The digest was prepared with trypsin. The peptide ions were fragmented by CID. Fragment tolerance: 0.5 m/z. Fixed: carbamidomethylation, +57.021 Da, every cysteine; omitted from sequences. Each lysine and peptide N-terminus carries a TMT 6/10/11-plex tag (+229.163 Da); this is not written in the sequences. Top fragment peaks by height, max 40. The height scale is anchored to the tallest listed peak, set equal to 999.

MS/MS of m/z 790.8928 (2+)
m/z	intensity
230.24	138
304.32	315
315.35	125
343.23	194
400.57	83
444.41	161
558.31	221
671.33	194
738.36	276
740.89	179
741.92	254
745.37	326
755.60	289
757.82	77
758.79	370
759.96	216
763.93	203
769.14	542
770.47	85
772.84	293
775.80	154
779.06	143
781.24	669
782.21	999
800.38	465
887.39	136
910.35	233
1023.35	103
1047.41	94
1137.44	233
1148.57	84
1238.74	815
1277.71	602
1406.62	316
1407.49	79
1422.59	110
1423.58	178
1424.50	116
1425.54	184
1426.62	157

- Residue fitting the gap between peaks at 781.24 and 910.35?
  The two peaks differ by 129.11; this matches glutamate (E), residue mass 129.04.

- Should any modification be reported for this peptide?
  No, there is none to report.

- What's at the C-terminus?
  That is arginine (R).

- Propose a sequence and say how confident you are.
  ITNLESCTEER
Probability: 99%

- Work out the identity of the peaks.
  782.21 [prec-18^2], 1238.74 [y10], 781.24 [y6], 1277.71 [b9], 800.38 [b5], 1406.62 [b10], 304.32 [y2], 1137.44 [y9], 910.35 [y7], 558.31 [b3], 343.23 [b1], 671.33 [b4], 444.41 [b2], 887.39 [b6], 315.35 [a1], 1023.35 [y8], 1047.41 [b7], 1148.57 [b8], 1407.49 [b10 M+1]

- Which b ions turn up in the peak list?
  b1, b2, b3, b4, b5, b6, b7, b8, b9 and b10.